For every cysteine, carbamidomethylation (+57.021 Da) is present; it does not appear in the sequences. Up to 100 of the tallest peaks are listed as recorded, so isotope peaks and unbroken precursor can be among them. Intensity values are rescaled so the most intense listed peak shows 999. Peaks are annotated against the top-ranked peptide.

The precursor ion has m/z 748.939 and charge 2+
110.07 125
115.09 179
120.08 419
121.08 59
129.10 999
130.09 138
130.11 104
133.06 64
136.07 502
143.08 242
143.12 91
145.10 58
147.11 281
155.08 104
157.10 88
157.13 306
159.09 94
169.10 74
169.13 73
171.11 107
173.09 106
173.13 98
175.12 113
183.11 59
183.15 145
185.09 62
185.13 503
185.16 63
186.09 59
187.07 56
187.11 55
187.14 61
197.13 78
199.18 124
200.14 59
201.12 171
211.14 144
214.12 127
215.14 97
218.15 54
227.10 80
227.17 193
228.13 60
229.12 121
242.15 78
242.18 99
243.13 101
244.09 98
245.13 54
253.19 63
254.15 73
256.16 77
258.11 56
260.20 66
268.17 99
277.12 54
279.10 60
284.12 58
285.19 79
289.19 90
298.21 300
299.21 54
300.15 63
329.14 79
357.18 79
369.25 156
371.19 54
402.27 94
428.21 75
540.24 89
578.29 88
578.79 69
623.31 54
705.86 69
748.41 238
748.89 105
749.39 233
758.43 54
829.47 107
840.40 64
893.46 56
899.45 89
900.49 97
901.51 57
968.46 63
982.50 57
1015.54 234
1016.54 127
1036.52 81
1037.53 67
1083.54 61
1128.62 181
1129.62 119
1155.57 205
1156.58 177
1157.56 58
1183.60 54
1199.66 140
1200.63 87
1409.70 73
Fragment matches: y1-H2O 129.10; y1-NH3 130.09; y1-H2O+i 130.11; y1 147.11; a2 157.13; b2 185.13; y2-H2O 200.14; y2-NH3 201.12; y2 218.15; LAA internal 256.16; DAA internal 258.11; y3 289.19; b3 298.21; b3+i 299.21; ALD internal 300.15; AEQ internal 329.14; EQV internal 357.18; b4 369.25; y4 402.27; y8 829.47; y10 1015.54; y10+i 1016.54; y11 1128.62; y12 1199.66
Candidates, best first:
#1 ALLALDAAEQVLAAK - high
PTMs: none | Chemical formula: C67H117N17O21 | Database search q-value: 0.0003

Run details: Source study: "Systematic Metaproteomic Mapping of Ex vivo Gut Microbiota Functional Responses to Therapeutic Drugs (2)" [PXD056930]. Ex vivo fecal microbiota cultured with drugs; proteins trypsin-digested; label-free nanoLC-MS/MS on C18 tip column, 1 h gradient, Orbitrap Exploris 480, DDA top-15 HCD. Recorded for this sample: organism: human gut metagenome; material: feces (ex vivo cultured gut microbiota). The enzyme used for digestion was trypsin. Instrument: Orbitrap Exploris 480 (fragmentation by HCD).